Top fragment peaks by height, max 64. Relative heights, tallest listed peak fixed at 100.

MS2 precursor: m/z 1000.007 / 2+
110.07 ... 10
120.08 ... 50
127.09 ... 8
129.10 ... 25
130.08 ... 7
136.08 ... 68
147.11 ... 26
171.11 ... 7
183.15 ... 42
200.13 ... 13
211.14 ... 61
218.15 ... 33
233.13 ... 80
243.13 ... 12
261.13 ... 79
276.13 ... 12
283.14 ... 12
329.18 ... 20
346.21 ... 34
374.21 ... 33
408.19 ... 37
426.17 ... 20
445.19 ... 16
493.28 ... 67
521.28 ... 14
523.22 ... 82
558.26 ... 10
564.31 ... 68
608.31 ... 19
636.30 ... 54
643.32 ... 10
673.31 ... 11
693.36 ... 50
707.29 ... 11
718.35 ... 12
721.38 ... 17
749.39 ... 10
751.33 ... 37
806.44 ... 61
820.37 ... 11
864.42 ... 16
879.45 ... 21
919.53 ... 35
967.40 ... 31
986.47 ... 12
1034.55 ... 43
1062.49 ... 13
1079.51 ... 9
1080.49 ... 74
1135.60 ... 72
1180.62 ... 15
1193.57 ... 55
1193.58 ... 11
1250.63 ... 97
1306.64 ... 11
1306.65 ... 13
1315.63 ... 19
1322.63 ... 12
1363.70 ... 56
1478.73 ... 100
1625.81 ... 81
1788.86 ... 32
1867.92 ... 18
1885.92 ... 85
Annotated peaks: y(1) = 147.11; y(2) = 218.15; y(3) = 346.21; y(4) = 493.28; y(5) = 564.31; y(6) = 693.36; y(7) = 806.44; y(8) = 919.53; y(9) = 1034.55; y(10) = 1135.60; y(11) = 1250.63; y(12) = 1363.70; y(13) = 1478.73; y(14) = 1625.81; y(15) = 1788.86; y(16) = 1885.92; b(2) = 211.14; b(3) = 374.21; b(4) = 521.28; b(5) = 636.30; b(6) = 749.39; b(7) = 864.42; b(9) = 1080.49; b(10) = 1193.57; b(11) = 1306.65; y(1)-H2O = 129.10; y(3)-NH3 = 329.18; y(16)-H2O = 1867.92; a(2) = 183.15; a(5) = 608.31; internal PY-CO = 233.13; internal LE = 243.13; internal PY = 261.13; internal FQ = 276.13; internal PYF = 408.19; internal YFD = 426.17; internal DLDT = 445.19; internal PYFD = 523.22; internal PYFDLD = 751.33; imm. F = 120.08; imm. Y = 136.08
Best match: IPYFDLDTDILEAFQAK (0.99)
Mods: none
Molecular formula: C94H139N19O29
Calculated mass: 1997.9986 Da
Explained intensity: 87%
Bond coverage: 16 of 16
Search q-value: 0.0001
Neutral mass: 1997.999 Da

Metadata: Enzymatic digestion was performed using trypsin.